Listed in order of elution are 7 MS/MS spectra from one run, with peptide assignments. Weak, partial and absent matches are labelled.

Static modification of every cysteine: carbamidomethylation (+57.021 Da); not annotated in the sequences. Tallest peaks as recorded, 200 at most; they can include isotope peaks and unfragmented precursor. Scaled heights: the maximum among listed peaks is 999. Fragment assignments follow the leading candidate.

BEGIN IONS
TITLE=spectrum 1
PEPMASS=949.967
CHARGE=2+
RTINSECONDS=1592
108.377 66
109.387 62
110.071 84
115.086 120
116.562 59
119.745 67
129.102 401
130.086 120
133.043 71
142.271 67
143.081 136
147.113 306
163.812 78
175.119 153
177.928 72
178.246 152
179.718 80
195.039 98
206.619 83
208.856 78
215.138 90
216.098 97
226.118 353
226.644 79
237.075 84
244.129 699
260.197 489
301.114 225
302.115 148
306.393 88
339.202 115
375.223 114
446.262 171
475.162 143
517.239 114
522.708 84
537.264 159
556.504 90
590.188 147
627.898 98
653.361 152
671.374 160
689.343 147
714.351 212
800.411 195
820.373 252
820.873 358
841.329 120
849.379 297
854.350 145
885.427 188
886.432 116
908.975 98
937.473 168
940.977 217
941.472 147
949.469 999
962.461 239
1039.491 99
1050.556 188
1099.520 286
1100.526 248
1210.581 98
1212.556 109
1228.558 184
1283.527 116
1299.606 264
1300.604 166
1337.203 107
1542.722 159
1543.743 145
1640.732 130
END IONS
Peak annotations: y1 +K at 147.113, y2 +L at 260.197, y3 +D at 375.223, y4 +A at 446.262, y6 +NE at 689.343, y7 +C at 849.379, y8 +I at 962.461, y9 +H at 1099.520, y10 +E at 1228.558, y11 +A at 1299.606, y12(2+) +K at 714.351, y13 +D at 1542.722, b2 +AA at 143.081, b3 +T at 244.129, b7 at 671.374, b8 +E at 800.411, b9 +H at 937.473, b10 +I at 1050.556, b11 +C at 1210.581, b15(2+) at 820.373, y1-18 at 129.102, y1-17 at 130.086, b3-18 at 226.118, b4-18 at 339.202, b7-18 at 653.361, a2 at 115.086, int. TI at 215.138, int. CNEA at 475.162, imm(H) at 110.071, imm(C(cam)) at 133.043, b15(2+)+i at 820.873, y9+i at 1100.526, y11+i at 1300.604
Call: AATIDKAEHICNEADLK
Confidence in the match: near certain, 99%
Molecular formula: C79H131N23O29S; Bonds covered: 14 of 16; Order not shown by the fragments: N12-E13

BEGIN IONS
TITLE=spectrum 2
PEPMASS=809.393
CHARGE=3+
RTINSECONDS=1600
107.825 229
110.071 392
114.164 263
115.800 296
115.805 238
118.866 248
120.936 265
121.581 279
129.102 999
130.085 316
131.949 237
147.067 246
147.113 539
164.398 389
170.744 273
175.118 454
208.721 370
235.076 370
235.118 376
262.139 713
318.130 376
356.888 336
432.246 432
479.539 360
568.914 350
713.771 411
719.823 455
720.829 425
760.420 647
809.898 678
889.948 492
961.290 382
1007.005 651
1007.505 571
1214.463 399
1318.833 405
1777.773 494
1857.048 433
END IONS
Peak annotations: y1 +K at 147.113, y2 +D at 262.139, y4 +AV at 432.246, y8 at 760.420, y18(2+) at 889.948, y20(2+) +PH at 1007.005, b16(2+) at 719.823, y1-18 at 129.102, y1-17 at 130.085, imm(H) at 110.071, y20(2+)+i at 1007.505
Call: GGGGGQPHYAQAGGKDVEGVTAAVDK
Confidence in the match: very likely, 90%
Molecular formula: C102H160N32O37; Bonds covered: 7 of 25; Taxon: Prevotella intermedia; Order not shown by the fragments: G1-Q6, P7-H8, Y9-D16, V17-E18, G19-A22, A23-V24

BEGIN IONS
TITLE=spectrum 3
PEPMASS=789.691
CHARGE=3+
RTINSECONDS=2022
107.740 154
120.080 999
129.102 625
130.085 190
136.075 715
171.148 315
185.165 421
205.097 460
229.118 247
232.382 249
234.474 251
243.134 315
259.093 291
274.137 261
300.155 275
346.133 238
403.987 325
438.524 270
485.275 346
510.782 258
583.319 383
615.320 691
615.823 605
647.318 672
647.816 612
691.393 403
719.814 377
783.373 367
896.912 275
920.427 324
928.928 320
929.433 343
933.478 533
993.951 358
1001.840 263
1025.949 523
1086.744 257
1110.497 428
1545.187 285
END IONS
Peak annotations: y5 at 691.393, y10(2+) at 647.318, y18(2+) at 1110.497, b2 +FG at 205.097, y10-64(2+) at 615.320, int. GLE at 300.155, imm(F) at 120.080, imm(Y) at 136.075, y10-64(2+)+i at 615.823, y10(2+)+i at 647.816
Call: FGLEEYYGDPDKM[+15.9949]DKLM[+15.9949]QR
Confidence in the match: toss-up, 60%

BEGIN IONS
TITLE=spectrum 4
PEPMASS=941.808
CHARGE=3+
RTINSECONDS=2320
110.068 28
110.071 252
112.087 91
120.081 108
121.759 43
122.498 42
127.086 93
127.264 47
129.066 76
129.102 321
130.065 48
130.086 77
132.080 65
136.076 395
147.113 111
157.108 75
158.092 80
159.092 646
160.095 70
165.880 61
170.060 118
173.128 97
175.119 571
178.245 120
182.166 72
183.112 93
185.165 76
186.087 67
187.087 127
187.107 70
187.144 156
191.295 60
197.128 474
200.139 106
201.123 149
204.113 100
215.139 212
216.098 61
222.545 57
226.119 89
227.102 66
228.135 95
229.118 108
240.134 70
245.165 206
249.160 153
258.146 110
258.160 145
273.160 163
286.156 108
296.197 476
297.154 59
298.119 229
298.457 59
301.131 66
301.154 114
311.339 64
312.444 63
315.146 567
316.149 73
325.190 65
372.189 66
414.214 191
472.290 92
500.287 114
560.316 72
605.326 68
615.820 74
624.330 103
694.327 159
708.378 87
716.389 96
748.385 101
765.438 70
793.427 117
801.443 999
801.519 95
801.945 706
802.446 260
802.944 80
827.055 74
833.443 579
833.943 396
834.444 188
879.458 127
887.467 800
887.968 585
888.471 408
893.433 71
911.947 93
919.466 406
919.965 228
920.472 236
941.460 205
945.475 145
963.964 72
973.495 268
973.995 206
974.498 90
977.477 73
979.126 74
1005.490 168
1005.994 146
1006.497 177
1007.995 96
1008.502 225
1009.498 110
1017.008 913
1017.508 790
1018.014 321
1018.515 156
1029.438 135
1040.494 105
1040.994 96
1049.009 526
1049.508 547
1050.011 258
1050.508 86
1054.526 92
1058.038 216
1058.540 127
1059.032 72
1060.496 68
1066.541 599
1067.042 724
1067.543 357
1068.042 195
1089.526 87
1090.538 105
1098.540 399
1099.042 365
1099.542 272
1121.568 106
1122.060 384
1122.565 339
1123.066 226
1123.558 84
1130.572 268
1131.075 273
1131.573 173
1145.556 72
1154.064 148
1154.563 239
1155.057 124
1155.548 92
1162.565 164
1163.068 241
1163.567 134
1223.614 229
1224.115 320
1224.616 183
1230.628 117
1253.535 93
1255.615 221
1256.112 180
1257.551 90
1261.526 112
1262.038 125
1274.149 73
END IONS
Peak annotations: y1 +R at 175.119, y13(2+) at 748.385, y15(2+) +GL at 833.443, y17(2+) +GD at 919.466, y19(2+) +GD at 1005.490, y20(2+) +S at 1049.009, y21(2+) +V at 1098.540, y22(2+) +Q at 1162.565, y23(2+) +W at 1255.615, b2 +LT at 215.139, b4 +VW at 500.287, y1-18 at 157.108, y1-17 at 158.092, y8-17 at 1066.541, y13-64(2+) at 716.389, y15-64(2+) at 801.443, y17-64(2+) at 887.467, y19-64(2+) at 973.495, y20-64(2+) at 1017.008, y20-17(2+) at 1040.494, y21-18(2+) at 1089.526, y22-64(2+) at 1130.572, y22-17(2+) at 1154.064, y23-64(2+) at 1223.614, b2-18 at 197.128, b3-18 at 296.197, a2 at 187.144, a4 at 472.290, parent-64(3+) at 920.472, int. IGG at 228.135, int. QVSG at 372.189, int. VWQ at 414.214, imm(H) at 110.071, imm(R-17) at 112.087, imm(F) at 120.081, imm(W) at 159.092, imm(W)+i at 160.095, y15-64(2+)+i at 801.945, y15-64(2+)+2i at 802.446, y15-64(2+)+3i at 802.944, y15(2+)+i at 833.943, y15(2+)+2i at 834.444, y17-64(2+)+i at 887.968, y17-64(2+)+2i at 888.471, y17(2+)+i at 919.965, y19-64(2+)+i at 973.995, y19-64(2+)+2i at 974.498, y19(2+)+i at 1005.994, y19(2+)+2i at 1006.497, y20-64(2+)+i at 1017.508, y20-64(2+)+2i at 1018.014, y20-64(2+)+3i at 1018.515, y20-17(2+)+i at 1040.994, y20(2+)+i at 1049.508, y20(2+)+2i at 1050.011, y20(2+)+3i at 1050.508, y8-17+i at 1067.543, y21(2+)+i at 1099.042, y21(2+)+2i at 1099.542, y22-64(2+)+i at 1131.075, y22-64(2+)+2i at 1131.573, y22-17(2+)+i at 1154.563, y22-17(2+)+2i at 1155.057, y22(2+)+i at 1163.068, y22(2+)+2i at 1163.567, y23-64(2+)+i at 1224.115, y23-64(2+)+2i at 1224.616, y23(2+)+i at 1256.112
Call: LTVWQVSGDGDGLAIGGNHFIHAM[+15.9949]RR
Confidence in the match: very likely, 90%
Molecular formula: C123H191N39O36S; Bonds covered: 10 of 25; Order not shown by the fragments: L1-T2, G8-D9, G10-D11, G12-L13, A14-R25

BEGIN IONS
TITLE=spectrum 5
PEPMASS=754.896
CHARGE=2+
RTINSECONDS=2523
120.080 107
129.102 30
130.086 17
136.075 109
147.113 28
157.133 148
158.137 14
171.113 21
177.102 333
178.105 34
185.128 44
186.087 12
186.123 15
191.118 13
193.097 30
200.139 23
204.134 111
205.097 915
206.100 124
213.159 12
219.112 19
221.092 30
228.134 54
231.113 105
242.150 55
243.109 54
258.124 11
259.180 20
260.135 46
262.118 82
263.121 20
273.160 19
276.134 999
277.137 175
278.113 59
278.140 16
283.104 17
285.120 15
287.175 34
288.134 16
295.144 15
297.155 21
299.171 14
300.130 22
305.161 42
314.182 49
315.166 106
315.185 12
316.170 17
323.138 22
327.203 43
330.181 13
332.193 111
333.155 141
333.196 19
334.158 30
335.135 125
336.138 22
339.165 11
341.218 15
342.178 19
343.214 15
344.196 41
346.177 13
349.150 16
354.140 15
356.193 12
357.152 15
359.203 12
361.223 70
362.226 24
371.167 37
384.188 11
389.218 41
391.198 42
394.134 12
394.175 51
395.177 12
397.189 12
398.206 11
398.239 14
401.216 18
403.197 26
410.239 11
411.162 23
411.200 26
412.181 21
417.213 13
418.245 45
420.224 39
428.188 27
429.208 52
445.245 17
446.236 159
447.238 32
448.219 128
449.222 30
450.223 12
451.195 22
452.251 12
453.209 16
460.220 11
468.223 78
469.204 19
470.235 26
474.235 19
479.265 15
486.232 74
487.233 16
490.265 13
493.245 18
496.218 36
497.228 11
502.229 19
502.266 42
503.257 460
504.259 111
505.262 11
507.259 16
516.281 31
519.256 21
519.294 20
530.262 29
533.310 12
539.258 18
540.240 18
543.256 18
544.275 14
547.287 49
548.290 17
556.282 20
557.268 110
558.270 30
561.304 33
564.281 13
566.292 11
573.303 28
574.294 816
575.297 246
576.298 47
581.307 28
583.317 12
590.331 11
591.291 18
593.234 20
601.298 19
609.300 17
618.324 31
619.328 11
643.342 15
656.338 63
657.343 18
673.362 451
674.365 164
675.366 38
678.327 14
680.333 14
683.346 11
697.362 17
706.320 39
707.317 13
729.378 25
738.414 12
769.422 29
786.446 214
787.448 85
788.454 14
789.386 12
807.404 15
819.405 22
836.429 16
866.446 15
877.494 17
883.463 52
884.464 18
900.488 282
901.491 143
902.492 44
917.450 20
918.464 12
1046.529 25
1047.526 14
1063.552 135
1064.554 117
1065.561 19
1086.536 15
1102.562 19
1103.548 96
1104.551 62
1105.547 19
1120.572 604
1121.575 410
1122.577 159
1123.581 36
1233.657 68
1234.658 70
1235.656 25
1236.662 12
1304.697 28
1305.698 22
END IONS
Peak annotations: y1 +K at 147.113, y2 +G at 204.134, y3 +Q at 332.193, y5 +GN at 503.257, y6 +A at 574.294, y7 +V at 673.362, y8 +L at 786.446, y9 +N at 900.488, y11 +GY at 1120.572, y12 +I at 1233.657, y13 +A at 1304.697, b2 +GF at 205.097, b3 +A at 276.134, b4 +I at 389.218, b5 +G at 446.236, b6 +Y at 609.300, b8 +NL at 836.429, b11 +VAG at 1063.552, y1-18 at 129.102, y1-17 at 130.086, y2-18 at 186.123, y3-18 at 314.182, y3-17 at 315.166, y4-17 at 429.208, y5-17 at 486.232, y6-17 at 557.268, y7-17 at 656.338, y8-17 at 769.422, y9-17 at 883.463, y11-17 at 1103.548, b3-18 at 258.124, b6-18 at 591.291, b7-17 at 706.320, b8-17 at 819.405, b11-17 at 1046.529, a2 at 177.102, a4 at 361.223, a5 at 418.245, a6 at 581.307, int. AI-28 at 157.133, int. IG at 171.113, int. AI at 185.128, int. QG at 186.087, int. FA-28 at 191.118, int. GY-28 at 193.097, int. NL-28 at 200.139, int. LV at 213.159, int. FA at 219.112, int. GY at 221.092, int. NL at 228.134, int. AIG at 242.150, int. NQ at 243.109, int. YN at 278.113, int. GNQ at 300.130, int. NLV at 327.203, int. GYN at 335.135, int. LVAG at 341.218, int. VAGN at 342.178, int. GNQG at 357.152, int. AGNQ at 371.167, int. YNL at 391.198, int. NLVA at 398.239, int. IGYN at 448.219, int. YNLV at 490.265, imm(F) at 120.080, imm(Y) at 136.075, int. AI-28+i at 158.137, a2+i at 178.105, b2+i at 206.100, b3+i at 277.137, b3+2i at 278.140, y3-18+i at 315.185, y3-17+i at 316.170, y3+i at 333.196, int. GYN+i at 336.138, a4+i at 362.226, b5+i at 447.238, int. IGYN+i at 449.222, int. IGYN+2i at 450.223, y5-17+i at 487.233, y5+i at 504.259, y5+2i at 505.262, y6-17+i at 558.270, y6+i at 575.297, y6+2i at 576.298, y7-17+i at 657.343, y7+i at 674.365, y7+2i at 675.366, b7-17+i at 707.317, y8+i at 787.448, y8+2i at 788.454, y9-17+i at 884.464, y9+i at 901.491, y9+2i at 902.492, b11-17+i at 1047.526, b11+i at 1064.554, b11+2i at 1065.561, y11-17+i at 1104.551, y11-17+2i at 1105.547, y11+i at 1121.575, y11+2i at 1122.577, y11+3i at 1123.581, y12+i at 1234.658, y12+2i at 1235.656, y12+3i at 1236.662, y13+i at 1305.698
Call: GFAIGYNLVAGNQGK
Confidence in the match: near certain, 99%
Molecular formula: C68H105N19O20; Bonds covered: 13 of 14; Order not shown by the fragments: G1-F2

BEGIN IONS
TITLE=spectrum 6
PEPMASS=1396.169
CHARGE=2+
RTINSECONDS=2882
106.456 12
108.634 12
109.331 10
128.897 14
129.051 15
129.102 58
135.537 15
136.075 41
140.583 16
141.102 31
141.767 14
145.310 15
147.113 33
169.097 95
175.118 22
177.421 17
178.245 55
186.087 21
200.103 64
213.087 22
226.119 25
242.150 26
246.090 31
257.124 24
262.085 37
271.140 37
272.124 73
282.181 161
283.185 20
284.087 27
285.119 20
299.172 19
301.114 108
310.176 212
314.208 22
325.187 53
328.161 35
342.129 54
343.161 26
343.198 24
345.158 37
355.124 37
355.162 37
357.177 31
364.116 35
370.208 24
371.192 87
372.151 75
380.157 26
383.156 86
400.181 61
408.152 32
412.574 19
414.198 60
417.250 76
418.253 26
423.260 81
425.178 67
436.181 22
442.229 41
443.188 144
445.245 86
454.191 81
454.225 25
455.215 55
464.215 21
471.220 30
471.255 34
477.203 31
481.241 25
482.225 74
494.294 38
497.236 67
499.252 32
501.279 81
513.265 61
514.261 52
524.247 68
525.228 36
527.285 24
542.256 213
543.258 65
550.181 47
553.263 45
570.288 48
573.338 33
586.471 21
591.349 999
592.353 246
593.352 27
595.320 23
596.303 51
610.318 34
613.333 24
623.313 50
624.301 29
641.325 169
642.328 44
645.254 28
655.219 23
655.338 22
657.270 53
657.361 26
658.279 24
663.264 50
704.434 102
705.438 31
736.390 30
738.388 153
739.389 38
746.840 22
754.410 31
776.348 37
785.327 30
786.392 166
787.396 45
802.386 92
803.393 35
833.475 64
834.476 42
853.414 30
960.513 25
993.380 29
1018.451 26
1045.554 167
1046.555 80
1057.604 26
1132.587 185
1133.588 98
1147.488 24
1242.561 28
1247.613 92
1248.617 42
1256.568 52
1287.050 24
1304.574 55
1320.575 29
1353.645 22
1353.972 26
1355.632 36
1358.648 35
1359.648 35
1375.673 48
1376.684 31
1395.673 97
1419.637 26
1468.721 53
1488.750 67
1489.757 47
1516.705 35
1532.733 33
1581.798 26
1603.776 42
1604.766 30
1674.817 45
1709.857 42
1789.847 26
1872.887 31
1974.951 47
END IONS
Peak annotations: y1 +K at 147.113, y2 +Y at 310.176, y3 +L at 423.260, y4 +A at 494.294, y5 +P at 591.349, y6 +I at 704.434, y7 +E at 833.475, y9 +PD at 1045.554, y10 +S at 1132.587, y11 +D at 1247.613, y12 +Q at 1375.673, y13 +L at 1488.750, y14 +D at 1603.776, y15 +A at 1674.817, y16 +D at 1789.847, b3 +AAQ at 271.140, b4 +G at 328.161, b5 +D at 443.188, b6 +V at 542.256, b7 +V at 641.325, b8 +I at 754.410, y1-18 at 129.102, y12-17 at 1358.648, b5-18 at 425.178, b6-18 at 524.247, b6-17 at 525.228, b7-18 at 623.313, b7-17 at 624.301, a6 at 514.261, a7 at 613.333, int. PA-28 at 141.102, int. PA at 169.097, int. QG at 186.087, int. AQ at 200.103, int. PD at 213.087, int. LQ at 242.150, int. AQG at 257.124, int. GDV at 272.124, int. IPA at 282.181, int. QGD at 301.114, int. VIT at 314.208, int. PDE at 342.129, int. DLQ at 357.177, int. TM[+15.9949]D at 364.116, int. GDVV at 371.192, int. AQGD at 372.151, int. QGDV at 400.181, int. PALY at 445.245, int. PDEI at 455.215, int. ITM[+15.9949]D at 477.203, imm(Y) at 136.075, int. IPA+i at 283.185, b6+i at 543.258, y5+i at 592.353, y5+2i at 593.352, b7+i at 642.328, y6+i at 705.438, y7+i at 834.476, y9+i at 1046.555, y10+i at 1133.588, y11+i at 1248.617, y12-17+i at 1359.648, y12+i at 1376.684, y13+i at 1489.757, y14+i at 1604.766
Call: AAQGDVVITM[+15.9949]DADLQDSPDEIPALYK
Confidence in the match: near certain, 99%
Molecular formula: C120H191N29O45S; Bonds covered: 21 of 25; Order not shown by the fragments: A1-Q3, T9-M10, P18-D19
Probably co-isolated: NMVTGAAQM[+15.9949]DGAILVCAATDGPMPQTR, charge 2, m/z 1396.64; its peaks: y1 at 175.118, b2 at 246.090, b3 at 345.158, y4 at 501.279, y7 at 786.392, y12 at 1304.574, y18 at 1872.887

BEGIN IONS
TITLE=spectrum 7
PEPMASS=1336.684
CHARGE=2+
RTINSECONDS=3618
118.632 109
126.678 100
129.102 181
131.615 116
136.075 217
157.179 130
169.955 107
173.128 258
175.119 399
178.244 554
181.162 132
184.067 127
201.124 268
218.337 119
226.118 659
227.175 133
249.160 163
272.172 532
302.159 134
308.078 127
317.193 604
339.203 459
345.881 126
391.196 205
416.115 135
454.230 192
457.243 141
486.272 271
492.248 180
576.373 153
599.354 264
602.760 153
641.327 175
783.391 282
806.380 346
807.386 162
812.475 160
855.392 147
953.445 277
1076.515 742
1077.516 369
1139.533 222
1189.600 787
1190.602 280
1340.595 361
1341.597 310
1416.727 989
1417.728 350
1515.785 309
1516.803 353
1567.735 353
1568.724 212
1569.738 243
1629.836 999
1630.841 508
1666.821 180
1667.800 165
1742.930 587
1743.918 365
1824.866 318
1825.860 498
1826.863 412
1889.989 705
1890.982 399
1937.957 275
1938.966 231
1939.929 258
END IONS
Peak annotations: y1 +R at 175.119, y3 +AA at 317.193, y10 at 1076.515, y11 +L at 1189.600, y13 +NI at 1416.727, y14 +V at 1515.785, y15 +N at 1629.836, y16 +L at 1742.930, y17 +F at 1889.989, b2 +SI at 201.124, b7 at 783.391, a2 at 173.128, int. PQ at 226.118, int. IL at 227.175, int. PQL at 339.203, int. DPQL at 454.230, int. TQNL at 457.243, int. PQLF at 486.272, int. PQLFL at 599.354, y10+i at 1077.516, y11+i at 1190.602, y13+i at 1417.728, y15+i at 1630.841, y16+i at 1743.918, y17+i at 1890.982
Call: SIEDPQLFLNVNILGTQNLMDAAR
Confidence in the match: very likely, 90%
Molecular formula: C116H190N32O38S; Bonds covered: 10 of 23; Order not shown by the fragments: S1-I2, E3-L7, N12-I13, G15-D21

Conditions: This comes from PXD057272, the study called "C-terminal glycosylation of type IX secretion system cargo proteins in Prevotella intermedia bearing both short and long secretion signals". The analysed material came from Prevotella intermedia ATCC 25611 = DSM 20706. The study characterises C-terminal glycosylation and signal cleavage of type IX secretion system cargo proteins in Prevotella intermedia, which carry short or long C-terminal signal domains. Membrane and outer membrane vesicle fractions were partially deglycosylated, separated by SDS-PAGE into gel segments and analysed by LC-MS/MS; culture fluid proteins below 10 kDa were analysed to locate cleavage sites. Recorded for this sample: strain: ATCC 25611; medium: brain-heart infusion and tryptic soy broth with hemin, vitamin K and cysteine; time: 24 h growth. Digested with trypsin. Instrument for these spectra: Orbitrap Fusion Lumos.